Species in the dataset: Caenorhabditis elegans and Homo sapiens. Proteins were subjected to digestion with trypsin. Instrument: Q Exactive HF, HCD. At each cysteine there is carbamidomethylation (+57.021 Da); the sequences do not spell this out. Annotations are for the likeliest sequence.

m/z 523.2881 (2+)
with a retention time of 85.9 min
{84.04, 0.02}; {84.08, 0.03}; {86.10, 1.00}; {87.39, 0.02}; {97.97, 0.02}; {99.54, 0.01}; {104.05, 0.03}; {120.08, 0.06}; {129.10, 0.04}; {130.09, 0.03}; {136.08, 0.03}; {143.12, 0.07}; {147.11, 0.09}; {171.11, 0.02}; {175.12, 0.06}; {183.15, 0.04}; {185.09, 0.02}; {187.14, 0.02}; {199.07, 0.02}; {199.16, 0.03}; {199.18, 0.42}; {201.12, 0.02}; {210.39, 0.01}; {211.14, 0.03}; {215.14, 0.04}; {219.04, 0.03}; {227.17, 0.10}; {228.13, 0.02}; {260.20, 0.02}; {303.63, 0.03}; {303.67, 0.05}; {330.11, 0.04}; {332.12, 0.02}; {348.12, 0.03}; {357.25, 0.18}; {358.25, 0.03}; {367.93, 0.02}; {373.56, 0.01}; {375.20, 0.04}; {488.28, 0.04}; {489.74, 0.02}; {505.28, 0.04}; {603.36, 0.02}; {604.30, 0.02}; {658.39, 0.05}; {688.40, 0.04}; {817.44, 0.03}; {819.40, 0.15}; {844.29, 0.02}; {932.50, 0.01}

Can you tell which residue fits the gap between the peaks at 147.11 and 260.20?
Difference 113.09, in line with leucine or isoleucine (L/I) (residue mass 113.08).

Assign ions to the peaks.
147.11: y1 +K
260.20: y2 +I
505.28: y4 +NM
819.40: y7 +AQD
932.50: y8 +L
227.17: b2 +LL
129.10: y1-H2O
130.09: y1-NH3
199.18: a2
84.04: immonium Q-NH3
84.08: immonium K-NH3
86.10: immonium L/I
104.05: immonium M

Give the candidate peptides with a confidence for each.
1. LLAQDNMIK (prob. 0.95)

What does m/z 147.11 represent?
m/z 147.11 is assigned as y1, that is, the last residue (K), charge 1+.

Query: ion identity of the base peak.
The peak at m/z 86.10 is assigned to immonium L/I, which represents the immonium ion of leucine or isoleucine.